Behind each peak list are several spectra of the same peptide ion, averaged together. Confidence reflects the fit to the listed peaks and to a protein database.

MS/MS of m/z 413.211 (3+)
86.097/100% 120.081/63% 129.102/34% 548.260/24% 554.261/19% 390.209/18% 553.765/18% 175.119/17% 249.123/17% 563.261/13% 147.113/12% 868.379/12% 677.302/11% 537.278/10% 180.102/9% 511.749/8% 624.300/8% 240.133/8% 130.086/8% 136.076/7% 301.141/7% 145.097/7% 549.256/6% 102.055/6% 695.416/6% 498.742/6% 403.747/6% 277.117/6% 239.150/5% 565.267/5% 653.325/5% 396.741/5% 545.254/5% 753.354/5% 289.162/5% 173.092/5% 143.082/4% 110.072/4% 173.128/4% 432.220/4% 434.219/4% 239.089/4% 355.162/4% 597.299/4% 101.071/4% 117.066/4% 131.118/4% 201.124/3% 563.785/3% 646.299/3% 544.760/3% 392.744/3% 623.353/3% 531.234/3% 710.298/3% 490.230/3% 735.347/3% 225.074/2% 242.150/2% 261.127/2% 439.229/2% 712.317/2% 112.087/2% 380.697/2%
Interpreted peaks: 175.119 = y1 +R, 289.162 = y2 +N, 390.209 = y3 +T, 537.278 = y4 +F, 753.354 = y6 +ES, 868.379 = y7 +D, 498.742 = y8++ +K, 242.150 = b2 +IQ, 735.347 = y6-H2O, 490.230 = y8-NH3++, 553.765 = y9-H2O++, 554.261 = y9-NH3++, 249.123 = internal FT, 86.097 = Imm-L/I, 101.071 = Imm-Q, 102.055 = Imm-E, 112.087 = Imm-R-NH3, 120.081 = Imm-F
First choice: IQKDESFTNR (0.99)
Elemental formula: C52H84N16O19
Intensity explained: 52%
Bond coverage: 7 of 9
Protein match: Protein HtrL (htrL, P25666)
Protein positions: 92-101
Species: Escherichia coli

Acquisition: Biological source: Escherichia coli. Ions fragmented via HCD.